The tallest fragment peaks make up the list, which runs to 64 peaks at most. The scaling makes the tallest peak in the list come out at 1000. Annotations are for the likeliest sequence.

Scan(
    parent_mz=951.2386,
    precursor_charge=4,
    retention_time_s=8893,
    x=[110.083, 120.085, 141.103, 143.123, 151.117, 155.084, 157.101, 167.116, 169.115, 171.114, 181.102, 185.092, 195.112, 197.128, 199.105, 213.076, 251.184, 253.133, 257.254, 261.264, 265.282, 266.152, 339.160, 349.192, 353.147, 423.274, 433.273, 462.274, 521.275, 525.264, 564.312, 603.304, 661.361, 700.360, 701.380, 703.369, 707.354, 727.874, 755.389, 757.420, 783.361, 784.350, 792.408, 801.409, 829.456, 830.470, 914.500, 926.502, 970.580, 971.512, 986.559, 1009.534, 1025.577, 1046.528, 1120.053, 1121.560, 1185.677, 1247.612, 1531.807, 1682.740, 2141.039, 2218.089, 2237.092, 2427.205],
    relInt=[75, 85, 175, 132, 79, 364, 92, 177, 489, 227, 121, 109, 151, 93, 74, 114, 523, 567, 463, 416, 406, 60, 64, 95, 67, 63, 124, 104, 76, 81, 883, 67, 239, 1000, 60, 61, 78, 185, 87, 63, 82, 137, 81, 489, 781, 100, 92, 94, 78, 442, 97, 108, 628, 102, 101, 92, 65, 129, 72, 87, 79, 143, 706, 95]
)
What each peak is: 603.304 (y5), 700.360 (y6), 801.409 (y7), 914.500 (y8), 971.512 (y9), 727.874 (y14^2), 433.273 (b2), 564.312 (b3), 661.361 (b4), 829.456 (b6), 926.502 (b7), 1025.577 (b8), 1531.807 (b14-H2O), 2427.205 (b23-H2O), 525.264 (int. PTGTPA)
Candidates:
* [TMTpro]-GAMPPAPVPTGTPAPPGPATMM[Oxidation]PDGTLGLTPPTTER (50%)
* [TMTpro]-GAMPPAPVPTGTPAPPGPATM[Oxidation]MPDGTLGLTPPTTER (40%)
Protein: Non-POU domain-containing octamer-binding protein (Nono, A0A8C2L8F1) | Position in protein: 400-435 | Taxon: Cricetulus griseus

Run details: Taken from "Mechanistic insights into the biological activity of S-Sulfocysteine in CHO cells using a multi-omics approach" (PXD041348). Sample source (organism): Cricetulus griseus. Protease: trypsin. The instrument in this experiment was timsTOF Pro.